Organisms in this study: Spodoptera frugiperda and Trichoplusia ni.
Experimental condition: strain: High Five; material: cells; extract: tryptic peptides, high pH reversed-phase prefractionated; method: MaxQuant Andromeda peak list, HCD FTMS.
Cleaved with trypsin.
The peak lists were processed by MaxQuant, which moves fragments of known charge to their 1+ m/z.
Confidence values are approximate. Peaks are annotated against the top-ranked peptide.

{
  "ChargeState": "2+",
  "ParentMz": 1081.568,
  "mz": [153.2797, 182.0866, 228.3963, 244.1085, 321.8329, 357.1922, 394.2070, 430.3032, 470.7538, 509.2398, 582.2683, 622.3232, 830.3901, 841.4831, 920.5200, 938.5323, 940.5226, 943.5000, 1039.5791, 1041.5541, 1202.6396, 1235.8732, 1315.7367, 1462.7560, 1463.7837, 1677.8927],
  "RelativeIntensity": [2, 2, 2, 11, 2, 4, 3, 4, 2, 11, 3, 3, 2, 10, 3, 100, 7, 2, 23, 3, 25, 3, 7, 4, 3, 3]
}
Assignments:
430.3032  y4
841.4831  y8
938.5323  y9
1039.5791  y10
1202.6396  y11
1315.7367  y12
1677.8927  y15
244.1085  b2
357.1922  b3
920.5200  y9-H2O
582.2683  b6-NH3
830.3901  b8-NH3
394.2070  int(PPAQ)
509.2398  int(PPAQD)
622.3232  int(PPAQDI)
Call: WGLAGNTFIYTPPAQDIGLK, probability 0.90
Calculated mass: 2161.1208 Da
Order taken from the database: W1-G2, A4-G5, N6-F8, P13-D16, I17-K20